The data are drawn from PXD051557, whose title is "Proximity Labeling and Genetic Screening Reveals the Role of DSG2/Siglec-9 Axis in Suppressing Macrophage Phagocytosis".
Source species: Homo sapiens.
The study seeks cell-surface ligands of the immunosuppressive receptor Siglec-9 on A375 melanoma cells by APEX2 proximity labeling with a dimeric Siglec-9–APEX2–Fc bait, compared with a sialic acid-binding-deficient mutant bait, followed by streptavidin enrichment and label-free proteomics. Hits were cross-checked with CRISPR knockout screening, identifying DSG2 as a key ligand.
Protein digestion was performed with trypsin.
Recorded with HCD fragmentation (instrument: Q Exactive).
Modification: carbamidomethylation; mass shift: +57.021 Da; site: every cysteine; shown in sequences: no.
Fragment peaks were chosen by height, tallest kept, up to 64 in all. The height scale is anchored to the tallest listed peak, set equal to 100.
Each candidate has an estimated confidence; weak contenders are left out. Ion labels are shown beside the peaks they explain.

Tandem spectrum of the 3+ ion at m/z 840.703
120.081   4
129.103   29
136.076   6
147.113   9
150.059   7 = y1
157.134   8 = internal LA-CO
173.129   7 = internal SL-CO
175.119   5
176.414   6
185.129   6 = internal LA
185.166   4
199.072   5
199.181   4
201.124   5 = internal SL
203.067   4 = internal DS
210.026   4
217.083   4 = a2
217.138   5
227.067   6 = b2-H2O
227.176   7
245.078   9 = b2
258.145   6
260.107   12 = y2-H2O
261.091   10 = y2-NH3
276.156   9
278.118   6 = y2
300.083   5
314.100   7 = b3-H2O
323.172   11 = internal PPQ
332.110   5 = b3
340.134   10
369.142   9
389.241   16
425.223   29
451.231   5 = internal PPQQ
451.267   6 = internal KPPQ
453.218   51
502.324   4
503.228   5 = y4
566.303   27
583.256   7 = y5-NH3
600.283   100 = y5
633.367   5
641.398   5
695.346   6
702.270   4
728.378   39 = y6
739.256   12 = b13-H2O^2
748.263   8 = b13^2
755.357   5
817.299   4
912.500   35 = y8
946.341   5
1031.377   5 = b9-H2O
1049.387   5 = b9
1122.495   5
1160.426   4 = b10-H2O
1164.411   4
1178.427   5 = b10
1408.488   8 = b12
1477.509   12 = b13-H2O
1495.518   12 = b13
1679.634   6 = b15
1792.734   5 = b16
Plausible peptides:
#1 EDSMEDRGEEDDSLAIKPPQQM	very strong, 99%
Chemical formula: C101H162N28O43S2
Matched intensity: 56%
Cleavages seen: 13 of 21
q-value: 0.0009
Order taken from the database: E1-D2, M4-E9, P19-Q20